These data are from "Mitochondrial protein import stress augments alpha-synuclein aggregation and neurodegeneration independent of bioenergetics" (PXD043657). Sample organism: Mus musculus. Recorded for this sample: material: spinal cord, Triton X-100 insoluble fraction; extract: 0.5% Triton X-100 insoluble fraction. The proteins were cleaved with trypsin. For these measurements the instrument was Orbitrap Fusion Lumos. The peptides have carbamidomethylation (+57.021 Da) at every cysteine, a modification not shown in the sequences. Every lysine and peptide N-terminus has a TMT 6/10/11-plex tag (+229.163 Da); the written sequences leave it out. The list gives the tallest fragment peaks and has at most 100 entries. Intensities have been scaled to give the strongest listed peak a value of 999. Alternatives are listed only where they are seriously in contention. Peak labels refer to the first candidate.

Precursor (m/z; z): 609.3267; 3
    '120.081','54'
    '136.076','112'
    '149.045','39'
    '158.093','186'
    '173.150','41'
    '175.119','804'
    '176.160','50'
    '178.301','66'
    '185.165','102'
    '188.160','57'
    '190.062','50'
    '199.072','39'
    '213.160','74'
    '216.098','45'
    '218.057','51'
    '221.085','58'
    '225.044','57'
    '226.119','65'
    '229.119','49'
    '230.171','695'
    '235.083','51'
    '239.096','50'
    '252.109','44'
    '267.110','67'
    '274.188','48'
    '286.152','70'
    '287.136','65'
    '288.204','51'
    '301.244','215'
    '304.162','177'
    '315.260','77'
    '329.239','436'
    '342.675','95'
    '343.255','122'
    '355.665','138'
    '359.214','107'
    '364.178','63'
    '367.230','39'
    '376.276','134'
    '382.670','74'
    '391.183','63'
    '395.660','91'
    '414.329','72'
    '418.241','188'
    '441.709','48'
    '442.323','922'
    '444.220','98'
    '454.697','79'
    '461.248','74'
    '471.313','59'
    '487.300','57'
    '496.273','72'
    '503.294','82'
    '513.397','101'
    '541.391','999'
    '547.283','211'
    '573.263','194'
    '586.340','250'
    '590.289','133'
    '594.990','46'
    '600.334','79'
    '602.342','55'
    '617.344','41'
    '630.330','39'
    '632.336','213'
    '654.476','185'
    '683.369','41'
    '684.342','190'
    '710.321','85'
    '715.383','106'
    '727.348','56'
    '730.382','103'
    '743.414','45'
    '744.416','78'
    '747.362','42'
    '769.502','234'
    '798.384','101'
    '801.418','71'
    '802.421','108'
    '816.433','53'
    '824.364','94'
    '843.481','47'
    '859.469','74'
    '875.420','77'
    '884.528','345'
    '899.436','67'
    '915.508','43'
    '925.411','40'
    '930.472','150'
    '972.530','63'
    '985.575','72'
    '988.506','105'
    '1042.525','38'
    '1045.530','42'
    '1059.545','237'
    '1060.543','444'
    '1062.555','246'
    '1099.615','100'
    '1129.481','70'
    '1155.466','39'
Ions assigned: 175.12 = y1, 304.16 = y2, 461.25 = y3, 590.29 = y4, 727.35 = y5, 364.18 = y5²⁺, 329.24 = b1, 442.32 = b2, 541.39 = b3, 654.48 = b4, 769.50 = b5, 884.53 = b6, 985.58 = b7, 1099.62 = b8, 683.37 = b10²⁺, 158.09 = y1-NH3, 286.15 = y2-H2O, 287.14 = y2-NH3, 444.22 = y3-NH3, 573.26 = y4-NH3, 710.32 = y5-NH3, 355.67 = y5-NH3²⁺, 824.36 = y6-NH3, 925.41 = y7-NH3, 1155.47 = y9-NH3, 301.24 = a1, 414.33 = a2, 513.40 = a3, 185.17 = LV-CO internal, 213.16 = LV internal, 216.10 = TN internal, 229.12 = LD internal, 252.11 = NH internal, 267.11 = HE internal, 230.17 = tag ion
What it could be:
  VLVLDDTNHER[+0.9840]ER, probability 0.90
Modifications: citrullination on R11; Formula: C74[13C]4H129N22[15N]O27; Monoisotopic mass: 1824.9533 Da; Error: +2.7 ppm; Bond coverage: 12 of 12; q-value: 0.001; Protein match: 2',3'-cyclic-nucleotide 3'-phosphodiesterase (Cnp, P16330); Location: 117-129; Protein's organism: Mus musculus; Residues the ladder does not order: none